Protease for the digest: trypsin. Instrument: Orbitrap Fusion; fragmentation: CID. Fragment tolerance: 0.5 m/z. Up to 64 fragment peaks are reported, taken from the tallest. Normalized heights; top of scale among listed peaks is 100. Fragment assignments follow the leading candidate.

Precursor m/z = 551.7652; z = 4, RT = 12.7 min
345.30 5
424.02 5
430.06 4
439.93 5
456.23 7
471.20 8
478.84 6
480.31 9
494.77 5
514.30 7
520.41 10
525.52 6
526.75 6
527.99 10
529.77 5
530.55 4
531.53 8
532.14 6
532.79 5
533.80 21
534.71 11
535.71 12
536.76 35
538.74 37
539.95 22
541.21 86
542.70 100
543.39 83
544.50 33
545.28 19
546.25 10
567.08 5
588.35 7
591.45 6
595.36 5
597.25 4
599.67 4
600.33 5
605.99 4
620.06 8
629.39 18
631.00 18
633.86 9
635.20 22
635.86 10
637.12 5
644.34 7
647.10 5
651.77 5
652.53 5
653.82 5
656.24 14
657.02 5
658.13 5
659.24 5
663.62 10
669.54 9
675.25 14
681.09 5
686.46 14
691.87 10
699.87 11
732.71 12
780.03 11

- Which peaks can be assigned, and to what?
  456.23: y4
543.39: y5 +S
644.34: y6 +T
635.86: y12++
699.87: y13++ +E
780.03: y14++ +C(+57.02)
544.50: y5 13C

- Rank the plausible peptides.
  (+43.01)-HNSYTC(+57.02)EATHKTSTSPIVK (confidence 0.85)

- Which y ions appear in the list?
  y4, y5, y6, y12, y13 and y14.